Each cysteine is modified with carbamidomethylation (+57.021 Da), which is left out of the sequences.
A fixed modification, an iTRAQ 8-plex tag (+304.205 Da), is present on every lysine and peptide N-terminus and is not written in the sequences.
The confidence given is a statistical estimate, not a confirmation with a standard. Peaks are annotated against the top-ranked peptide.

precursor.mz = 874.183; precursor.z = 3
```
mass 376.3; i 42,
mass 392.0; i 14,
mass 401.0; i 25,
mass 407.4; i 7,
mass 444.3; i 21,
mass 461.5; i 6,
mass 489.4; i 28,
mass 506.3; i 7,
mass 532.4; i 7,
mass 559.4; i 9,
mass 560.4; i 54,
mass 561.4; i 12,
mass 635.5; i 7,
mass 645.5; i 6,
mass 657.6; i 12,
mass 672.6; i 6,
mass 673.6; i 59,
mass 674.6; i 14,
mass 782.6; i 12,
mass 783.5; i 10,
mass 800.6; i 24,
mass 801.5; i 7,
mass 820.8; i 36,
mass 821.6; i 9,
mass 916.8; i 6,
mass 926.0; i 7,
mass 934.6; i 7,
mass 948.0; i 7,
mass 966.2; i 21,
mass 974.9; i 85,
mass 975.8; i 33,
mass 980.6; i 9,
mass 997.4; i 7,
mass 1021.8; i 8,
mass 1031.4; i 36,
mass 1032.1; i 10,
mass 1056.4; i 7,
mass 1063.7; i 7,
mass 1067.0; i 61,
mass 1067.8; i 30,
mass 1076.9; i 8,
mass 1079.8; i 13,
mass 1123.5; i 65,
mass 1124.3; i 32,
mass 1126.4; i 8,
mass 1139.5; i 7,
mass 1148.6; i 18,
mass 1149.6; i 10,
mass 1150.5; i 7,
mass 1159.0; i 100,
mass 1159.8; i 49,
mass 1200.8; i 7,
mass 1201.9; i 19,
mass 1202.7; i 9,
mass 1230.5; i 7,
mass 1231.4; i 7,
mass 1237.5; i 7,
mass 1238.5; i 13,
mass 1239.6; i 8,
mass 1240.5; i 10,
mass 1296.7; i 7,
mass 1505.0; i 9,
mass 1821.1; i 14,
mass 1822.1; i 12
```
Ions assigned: 974.9 = y17(2+) or b16(2+), 1123.5 = y20(2+), 1067.0 = y19(2+), 673.6 = b4, 560.4 = b3, 376.3 = b1, 820.8 = y14(2+), 1031.4 = y18(2+), 489.4 = b2, 401.0 = y6(2+), 800.6 = y6, 966.2 = b16-H2O(2+) or y17-NH3(2+), 444.3 = y3, 674.6 = b4 isotope, 1821.1 = b15, 1079.8 = b8, 657.6 = y11(2+), 782.6 = y6-H2O, 561.4 = b3 isotope, 1822.1 = b15 isotope, 980.6 = b7, 559.4 = y4, 926.0 = y16(2+), 801.5 = y6 isotope, 1296.7 = y11-NH3, 532.4 = a3, 672.6 = y5, 461.5 = a2
Likeliest peptide: ALALPPIVVEGIEVDQLDLRR - 0.99
Calculated mass: 2619.5266 Da
Share of listed intensity explained: 58%
Cleavages seen: 12 of 20
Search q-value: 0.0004
Order not fixed by the main ion series: P6-I7, V9-E10, G11-D15, L19-R21

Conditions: This sample is of Rattus rattus origin. Sample conditions: material: INS-1E insulinoma cells; strain: INS-1E. The protease used was trypsin. Instrument and fragmentation method: LTQ Orbitrap Velos, CID. Fragment masses are of low resolution, good to about 0.5 m/z.